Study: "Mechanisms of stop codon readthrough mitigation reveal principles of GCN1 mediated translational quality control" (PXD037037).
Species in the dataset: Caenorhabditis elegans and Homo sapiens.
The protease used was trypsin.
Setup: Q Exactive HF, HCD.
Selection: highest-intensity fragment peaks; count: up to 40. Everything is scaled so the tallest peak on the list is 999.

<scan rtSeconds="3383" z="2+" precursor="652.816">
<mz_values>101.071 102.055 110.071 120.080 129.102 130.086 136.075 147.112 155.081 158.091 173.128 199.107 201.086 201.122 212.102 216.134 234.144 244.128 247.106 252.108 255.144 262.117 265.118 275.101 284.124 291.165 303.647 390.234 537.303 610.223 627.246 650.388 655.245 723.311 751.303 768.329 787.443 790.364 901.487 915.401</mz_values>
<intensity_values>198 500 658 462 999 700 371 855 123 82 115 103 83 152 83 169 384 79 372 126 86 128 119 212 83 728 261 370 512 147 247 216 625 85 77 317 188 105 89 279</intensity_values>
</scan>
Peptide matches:
1) [Gln->pyro-Glu]-QYENHIFVGSK (prob. 99%)
Modified residues: cyclisation to pyroglutamate on the N-terminus | Source protein: Large ribosomal subunit protein mL65 (MRPS30, Q9NP92) | Position in protein: 277-287 | Order not fixed by the main ion series: Q1-Y2
Matched peaks: 101.071 -> immonium Q, 102.055 -> immonium E, 110.071 -> immonium H, 120.080 -> immonium F, 129.102 -> y1-H2O, 130.086 -> y1-NH3, 136.075 -> immonium Y, 147.112 -> y1, 216.134 -> y2-H2O, 234.144 -> y2, 244.128 -> internal VGS, 247.106 -> a2, 252.108 -> internal NH, 275.101 -> b2, 291.165 -> y3, 390.234 -> y4, 537.303 -> y5, 627.246 -> a5, 650.388 -> y6, 655.245 -> b5, 751.303 -> b6-NH3, 768.329 -> b6, 787.443 -> y7, 901.487 -> y8, 915.401 -> b7